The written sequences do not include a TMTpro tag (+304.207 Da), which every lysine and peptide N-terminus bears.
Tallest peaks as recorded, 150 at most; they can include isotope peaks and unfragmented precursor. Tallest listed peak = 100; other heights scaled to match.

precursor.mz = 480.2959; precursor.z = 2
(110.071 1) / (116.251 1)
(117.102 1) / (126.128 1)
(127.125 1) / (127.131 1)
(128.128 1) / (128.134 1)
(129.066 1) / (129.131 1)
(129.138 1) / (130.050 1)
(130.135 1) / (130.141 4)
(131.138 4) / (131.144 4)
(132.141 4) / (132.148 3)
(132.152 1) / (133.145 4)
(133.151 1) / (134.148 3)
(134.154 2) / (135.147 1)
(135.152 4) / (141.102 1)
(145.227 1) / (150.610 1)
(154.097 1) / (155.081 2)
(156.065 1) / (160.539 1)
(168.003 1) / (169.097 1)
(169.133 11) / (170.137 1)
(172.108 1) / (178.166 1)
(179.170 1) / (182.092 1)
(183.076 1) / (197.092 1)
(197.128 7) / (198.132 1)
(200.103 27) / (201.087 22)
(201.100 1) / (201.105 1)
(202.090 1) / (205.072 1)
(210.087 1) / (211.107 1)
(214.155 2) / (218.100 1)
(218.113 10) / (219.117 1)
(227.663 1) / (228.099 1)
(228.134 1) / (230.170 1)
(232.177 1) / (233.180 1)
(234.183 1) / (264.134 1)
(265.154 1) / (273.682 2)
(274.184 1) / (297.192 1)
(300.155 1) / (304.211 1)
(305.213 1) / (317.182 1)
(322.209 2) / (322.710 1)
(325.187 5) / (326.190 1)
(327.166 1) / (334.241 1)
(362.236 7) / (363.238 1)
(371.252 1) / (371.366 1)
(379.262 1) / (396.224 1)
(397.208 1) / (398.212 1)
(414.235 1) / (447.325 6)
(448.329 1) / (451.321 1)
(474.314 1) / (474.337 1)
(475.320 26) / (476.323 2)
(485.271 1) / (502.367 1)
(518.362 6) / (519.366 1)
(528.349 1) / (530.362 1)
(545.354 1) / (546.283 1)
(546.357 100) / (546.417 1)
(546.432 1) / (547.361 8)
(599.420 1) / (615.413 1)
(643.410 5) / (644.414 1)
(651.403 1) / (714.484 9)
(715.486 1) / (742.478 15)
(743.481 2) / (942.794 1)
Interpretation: GLAPVQA
Confidence: confident
Other possibilities: n/a
Mods: only the fixed ones | Precursor mass error: +0.0 ppm | Matched intensity: 93% | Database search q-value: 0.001 | Observed mass: 958.577 Da
Assigned peaks:
126.128 → reporter ion
127.125 → reporter ion
127.131 → reporter ion
128.128 → reporter ion
128.134 → reporter ion
129.131 → reporter ion
129.138 → reporter ion
130.135 → reporter ion
130.141 → reporter ion
131.138 → reporter ion
131.144 → reporter ion
132.141 → reporter ion
132.148 → reporter ion
132.152 → reporter ion
133.145 → reporter ion
133.151 → reporter ion
134.148 → reporter ion
134.154 → reporter ion
135.147 → reporter ion
135.152 → reporter ion
141.102 → int. AP-CO
169.097 → int. AP
169.133 → int. PV-CO
170.137 → int. PV-CO 13C
197.128 → int. PV
198.132 → int. PV 13C
200.103 → y2-H2O
201.087 → y2-NH3
201.105 → y2-H2O 13C
202.090 → y2-NH3 13C
218.113 → y2
219.117 → y2 13C
228.134 → int. VQ
300.155 → y3-NH3
305.213 → cleaved tag
317.182 → y3
325.187 → int. PVQ
326.190 → int. PVQ 13C
334.241 → a1
362.236 → b1
363.238 → b1 13C
396.224 → y4-H2O
397.208 → y4-NH3
398.212 → y4-NH3 13C
414.235 → y4
447.325 → a2
448.329 → a2 13C
475.320 → b2
476.323 → b2 13C
485.271 → y5
518.362 → a3
519.366 → a3 13C
528.349 → b3-H2O
546.357 → b3
547.361 → b3 13C
615.413 → a4
643.410 → b4
644.414 → b4 13C
714.484 → a5
715.486 → a5 13C
742.478 → b5
743.481 → b5 13C

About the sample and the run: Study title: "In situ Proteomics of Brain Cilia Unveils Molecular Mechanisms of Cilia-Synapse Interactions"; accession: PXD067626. Taxon: Mus musculus. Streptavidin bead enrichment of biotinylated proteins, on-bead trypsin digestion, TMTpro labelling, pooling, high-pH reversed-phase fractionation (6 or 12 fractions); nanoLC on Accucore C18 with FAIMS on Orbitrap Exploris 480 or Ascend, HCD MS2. Sample details: extract: streptavidin-enriched biotinylated proteins; fraction: fraction 4. Proteolysis was carried out with trypsin. The data were collected using HCD fragmentation.